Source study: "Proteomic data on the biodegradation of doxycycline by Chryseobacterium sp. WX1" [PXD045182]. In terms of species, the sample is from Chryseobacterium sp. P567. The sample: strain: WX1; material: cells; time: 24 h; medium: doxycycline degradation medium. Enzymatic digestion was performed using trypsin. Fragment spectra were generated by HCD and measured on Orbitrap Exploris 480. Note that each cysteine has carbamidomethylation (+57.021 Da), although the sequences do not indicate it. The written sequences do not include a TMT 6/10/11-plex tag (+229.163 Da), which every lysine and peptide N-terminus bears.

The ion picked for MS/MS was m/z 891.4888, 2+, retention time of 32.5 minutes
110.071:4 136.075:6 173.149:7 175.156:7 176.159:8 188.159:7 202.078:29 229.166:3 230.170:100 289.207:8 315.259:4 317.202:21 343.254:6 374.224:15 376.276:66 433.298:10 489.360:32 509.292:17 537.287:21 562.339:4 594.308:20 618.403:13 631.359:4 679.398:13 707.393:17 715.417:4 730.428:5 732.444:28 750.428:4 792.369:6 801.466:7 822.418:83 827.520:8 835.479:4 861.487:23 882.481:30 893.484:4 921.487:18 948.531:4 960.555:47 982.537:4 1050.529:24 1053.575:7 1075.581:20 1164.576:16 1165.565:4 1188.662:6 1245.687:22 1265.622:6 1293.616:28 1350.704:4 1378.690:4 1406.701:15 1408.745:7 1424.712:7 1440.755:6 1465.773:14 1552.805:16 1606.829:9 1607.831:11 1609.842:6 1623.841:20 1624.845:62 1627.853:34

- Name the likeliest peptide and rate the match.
  SGYGLDVENELK
Confidence in the match: firm, 99%
Other candidates: none

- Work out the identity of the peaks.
  imm Y 136.075 | tag ion 230.170 | a1 289.207 | b1 317.202 | b2 374.224 | y1 376.276 | y2 489.360 | a3 509.292 | b3 537.287 | b4 594.308 | y3 618.403 | a5 679.398 | b5 707.393 | y4-NH3 715.417 | y4 732.444 | b6 822.418 | y5 861.487 | p-H2O^2 882.481 | b7 921.487 | y6 960.555 | b8 1050.529 | y7 1075.581 | b9 1164.576 | y8 1188.662 | y9 1245.687 | a10 1265.622 | b10 1293.616 | b11 1406.701 | y10 1408.745 | y11 1465.773
Likely also present: LGSGSVAFSSVEGK, 2+, precursor 892.00. Ions: y2 433.298 | y3 562.339 | b5 631.359 | b6 730.428 | b7 801.466 | b8 948.531 | y7 982.537 | y8 1053.575 | b12 1350.704 | y13 1440.755